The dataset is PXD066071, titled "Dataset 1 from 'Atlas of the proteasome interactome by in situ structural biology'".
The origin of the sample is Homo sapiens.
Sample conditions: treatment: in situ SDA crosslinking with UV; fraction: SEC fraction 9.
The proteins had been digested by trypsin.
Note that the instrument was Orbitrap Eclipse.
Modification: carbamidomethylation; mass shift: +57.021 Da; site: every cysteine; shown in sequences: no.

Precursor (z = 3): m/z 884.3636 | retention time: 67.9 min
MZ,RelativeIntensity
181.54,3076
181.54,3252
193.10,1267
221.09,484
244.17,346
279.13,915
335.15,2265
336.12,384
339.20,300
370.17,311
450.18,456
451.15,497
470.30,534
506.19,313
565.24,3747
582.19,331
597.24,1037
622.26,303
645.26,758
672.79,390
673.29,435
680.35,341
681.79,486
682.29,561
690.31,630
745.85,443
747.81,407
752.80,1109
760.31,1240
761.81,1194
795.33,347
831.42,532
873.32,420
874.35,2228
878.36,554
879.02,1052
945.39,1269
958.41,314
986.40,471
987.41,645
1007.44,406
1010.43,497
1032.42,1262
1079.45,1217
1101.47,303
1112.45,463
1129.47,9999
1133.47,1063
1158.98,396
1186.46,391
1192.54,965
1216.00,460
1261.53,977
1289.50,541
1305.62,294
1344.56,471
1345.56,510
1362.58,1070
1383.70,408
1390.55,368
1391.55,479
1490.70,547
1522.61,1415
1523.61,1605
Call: GYDDMGPHIFQTCPSANYFDCR
Certainty: firm
Mods: only the fixed ones | Precursor error: +0.5 ppm | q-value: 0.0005 | Protein: Proteasome subunit alpha type-1 (PSMA1, P25786) | Protein positions: 136-157 | Protein's organism: Homo sapiens | Neutral mass: 2650.069 Da | Order not shown by the fragments: G1-Y2, G6-P7, C21-R22
Ions assigned:
335.15  y2
450.18  y3
597.24  y4
760.31  y5
874.35  y6
945.39  y7
1032.42  y8
1129.47  y9
565.24  y9++
1289.50  y10
645.26  y10++
1390.55  y11
958.41  y15++
1216.00  y20++
221.09  b2
336.12  b3
451.15  b4
582.19  b5
873.32  b8
986.40  b9
1133.47  b10
1261.53  b11
1362.58  b12
681.79  b12++
1522.61  b13
761.81  b13++
1158.98  b20++
1112.45  y9-NH3
622.26  b11-H2O++
1344.56  b12-H2O
672.79  b12-H2O++
752.80  b13-H2O++
193.10  a2
878.36  precursor-H2O+++
370.17  internal-PSAN
673.29  b12-H2O++ 13C
682.29  b12++ 13C
1345.56  b12-H2O 13C
1391.55  y11 13C
1523.61  b13 13C